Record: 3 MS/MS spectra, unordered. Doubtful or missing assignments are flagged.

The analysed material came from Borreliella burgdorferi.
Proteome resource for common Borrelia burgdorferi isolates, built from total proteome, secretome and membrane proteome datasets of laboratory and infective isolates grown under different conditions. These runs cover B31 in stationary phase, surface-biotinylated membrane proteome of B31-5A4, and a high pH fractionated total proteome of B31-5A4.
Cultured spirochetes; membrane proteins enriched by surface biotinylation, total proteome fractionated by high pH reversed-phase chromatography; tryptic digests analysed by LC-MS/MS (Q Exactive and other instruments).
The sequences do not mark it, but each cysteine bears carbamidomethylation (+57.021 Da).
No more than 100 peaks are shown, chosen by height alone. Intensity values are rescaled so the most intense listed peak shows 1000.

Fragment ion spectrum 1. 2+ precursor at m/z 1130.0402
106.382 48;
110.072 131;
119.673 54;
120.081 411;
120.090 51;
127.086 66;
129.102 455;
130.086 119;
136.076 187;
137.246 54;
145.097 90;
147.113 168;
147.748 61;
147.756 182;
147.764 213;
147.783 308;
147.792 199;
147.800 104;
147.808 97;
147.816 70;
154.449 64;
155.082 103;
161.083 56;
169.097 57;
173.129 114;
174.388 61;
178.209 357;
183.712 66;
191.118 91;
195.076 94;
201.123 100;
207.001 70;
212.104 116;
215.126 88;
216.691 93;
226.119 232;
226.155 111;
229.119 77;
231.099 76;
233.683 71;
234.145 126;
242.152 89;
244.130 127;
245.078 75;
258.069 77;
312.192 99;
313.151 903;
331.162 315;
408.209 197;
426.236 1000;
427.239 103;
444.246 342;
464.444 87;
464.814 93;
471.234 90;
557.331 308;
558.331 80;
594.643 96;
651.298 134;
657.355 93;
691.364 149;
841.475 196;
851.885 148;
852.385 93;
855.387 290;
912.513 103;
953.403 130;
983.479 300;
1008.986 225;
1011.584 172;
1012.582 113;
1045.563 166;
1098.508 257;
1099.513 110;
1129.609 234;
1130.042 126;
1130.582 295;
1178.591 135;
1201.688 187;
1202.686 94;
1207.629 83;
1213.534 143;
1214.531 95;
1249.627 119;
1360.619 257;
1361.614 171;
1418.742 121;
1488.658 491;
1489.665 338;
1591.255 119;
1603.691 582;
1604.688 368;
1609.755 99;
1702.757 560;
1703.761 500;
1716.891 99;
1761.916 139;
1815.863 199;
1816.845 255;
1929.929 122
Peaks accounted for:
147.11	y1
234.15	y2
408.21	y4
651.30	y6
855.39	y8
983.48	y9
1098.51	y10
1213.53	y11
1360.62	y12
1488.66	y14
1603.69	y15
1702.76	y16
851.89	y16(2+)
1815.86	y17
1045.56	b10
129.10	y1-H2O
130.09	y1-NH3
120.08	imm(F)
852.39	y16(2+) 13C
1099.51	y10 13C
1214.53	y11 13C
1361.61	y12 13C
1489.67	y14 13C
1604.69	y15 13C
1703.76	y16 13C
1816.85	y17 13C
ID: [+42.0106]-TVSLIVDGAFDDKGFNESSSK as its M+1 isotope
Probability: 0.90
Mods: acetylation on the N-terminus; Chemical formula: C98H152N24O37; Calculated monoisotopic mass: 2257.0750 Da; Matched intensity: 39%

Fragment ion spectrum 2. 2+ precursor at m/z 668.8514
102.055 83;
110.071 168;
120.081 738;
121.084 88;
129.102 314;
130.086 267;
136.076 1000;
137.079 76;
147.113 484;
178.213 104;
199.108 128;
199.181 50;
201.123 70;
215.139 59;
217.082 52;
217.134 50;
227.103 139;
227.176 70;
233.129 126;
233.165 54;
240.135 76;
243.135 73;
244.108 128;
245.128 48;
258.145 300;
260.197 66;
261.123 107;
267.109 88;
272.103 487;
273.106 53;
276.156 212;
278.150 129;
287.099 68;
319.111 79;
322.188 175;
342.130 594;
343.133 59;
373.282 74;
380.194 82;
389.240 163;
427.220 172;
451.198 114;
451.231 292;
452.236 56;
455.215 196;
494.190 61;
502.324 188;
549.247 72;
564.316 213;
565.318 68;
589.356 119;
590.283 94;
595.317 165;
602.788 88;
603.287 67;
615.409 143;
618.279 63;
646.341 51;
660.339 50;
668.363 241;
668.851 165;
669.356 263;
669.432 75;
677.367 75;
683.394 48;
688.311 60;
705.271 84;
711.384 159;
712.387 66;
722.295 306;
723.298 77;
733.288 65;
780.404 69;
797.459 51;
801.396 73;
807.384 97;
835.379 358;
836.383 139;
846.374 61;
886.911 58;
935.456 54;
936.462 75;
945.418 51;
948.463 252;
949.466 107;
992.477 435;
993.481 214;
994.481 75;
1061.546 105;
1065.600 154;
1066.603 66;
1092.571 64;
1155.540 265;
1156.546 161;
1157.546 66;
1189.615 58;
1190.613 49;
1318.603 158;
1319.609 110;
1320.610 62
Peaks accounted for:
147.11	y1
260.20	y2
389.24	y3
502.32	y4
615.41	y5
722.30	b6
835.38	b7
948.46	b8
129.10	y1-H2O
130.09	y1-NH3
705.27	b6-NH3
201.12	a2
807.38	a7
660.34	precursor-NH3(2+)
668.85	precursor(2+)
494.19	internal TYDN
102.06	imm(E)
136.08	imm(Y)
137.08	imm(Y) 13C
669.36	precursor(2+) 13C
723.30	b6 13C
836.38	b7 13C
949.47	b8 13C
ID: N[+0.9840]ITYDNILEIK
Probability: 0.95
Mods: deamidation on N1; Chemical formula: C60H97N13O21; Calculated monoisotopic mass: 1335.6922 Da; Matched intensity: 33%

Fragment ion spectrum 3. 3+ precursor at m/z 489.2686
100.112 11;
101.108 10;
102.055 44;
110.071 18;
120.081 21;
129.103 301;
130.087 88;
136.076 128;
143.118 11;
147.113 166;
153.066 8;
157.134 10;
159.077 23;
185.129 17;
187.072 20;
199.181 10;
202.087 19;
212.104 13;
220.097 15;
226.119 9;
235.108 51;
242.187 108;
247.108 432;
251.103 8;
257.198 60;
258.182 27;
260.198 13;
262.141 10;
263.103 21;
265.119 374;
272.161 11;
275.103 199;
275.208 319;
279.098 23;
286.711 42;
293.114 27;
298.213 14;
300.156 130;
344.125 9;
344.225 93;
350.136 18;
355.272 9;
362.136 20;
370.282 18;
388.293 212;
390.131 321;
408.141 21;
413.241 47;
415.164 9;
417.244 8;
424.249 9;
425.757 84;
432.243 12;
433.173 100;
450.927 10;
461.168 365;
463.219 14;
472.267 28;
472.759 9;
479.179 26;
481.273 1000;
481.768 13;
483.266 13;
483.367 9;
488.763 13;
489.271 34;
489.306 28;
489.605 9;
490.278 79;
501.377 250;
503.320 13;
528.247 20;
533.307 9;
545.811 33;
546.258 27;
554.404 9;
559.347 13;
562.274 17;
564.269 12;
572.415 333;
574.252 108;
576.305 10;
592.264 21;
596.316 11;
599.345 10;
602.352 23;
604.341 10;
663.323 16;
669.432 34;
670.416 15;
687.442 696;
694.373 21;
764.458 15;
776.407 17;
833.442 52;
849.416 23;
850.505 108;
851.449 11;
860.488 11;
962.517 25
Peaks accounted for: none made
ID: unidentified